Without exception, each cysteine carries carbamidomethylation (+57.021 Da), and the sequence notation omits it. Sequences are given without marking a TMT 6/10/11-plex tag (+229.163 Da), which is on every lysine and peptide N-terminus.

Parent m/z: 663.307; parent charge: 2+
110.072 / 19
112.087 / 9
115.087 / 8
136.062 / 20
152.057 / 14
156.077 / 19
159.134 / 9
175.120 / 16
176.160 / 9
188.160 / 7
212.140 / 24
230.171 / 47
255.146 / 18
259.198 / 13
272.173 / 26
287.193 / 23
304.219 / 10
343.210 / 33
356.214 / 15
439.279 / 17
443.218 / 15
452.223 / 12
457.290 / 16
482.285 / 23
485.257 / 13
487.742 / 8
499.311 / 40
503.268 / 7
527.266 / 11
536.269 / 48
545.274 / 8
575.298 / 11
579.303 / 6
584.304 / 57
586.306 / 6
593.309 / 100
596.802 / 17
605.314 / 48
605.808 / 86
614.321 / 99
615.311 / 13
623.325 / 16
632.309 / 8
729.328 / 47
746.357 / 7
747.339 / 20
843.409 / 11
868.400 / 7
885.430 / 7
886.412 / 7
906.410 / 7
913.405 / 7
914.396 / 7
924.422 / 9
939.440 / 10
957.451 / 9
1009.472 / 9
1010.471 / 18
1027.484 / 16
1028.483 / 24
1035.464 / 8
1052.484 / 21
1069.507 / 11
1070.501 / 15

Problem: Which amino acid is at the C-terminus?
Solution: The residue is arginine (R).

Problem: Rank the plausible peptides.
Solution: GS[Phospho]EEDRAPR 0.99

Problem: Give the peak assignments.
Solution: y1 +R at 175.12, y2 +P at 272.17, y3 +A at 343.21, y4 +R at 499.31, b1 +G at 287.19, y2-NH3 at 255.15, y4-NH3 at 482.29, b2-H3PO4 at 356.21, b3-H3PO4 at 485.26, b5-H3PO4 at 729.33, b6-H3PO4 at 885.43, b6-H3PO4++ at 443.22, b8-H3PO4++ at 527.27, a1 at 259.20, imm(R-NH3) at 112.09, tag ion at 230.17

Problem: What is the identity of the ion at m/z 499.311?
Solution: The peak at m/z 499.311 comes from y4, that is, the last 4 residues (RAPR), charge 1+.

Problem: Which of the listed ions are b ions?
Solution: b1.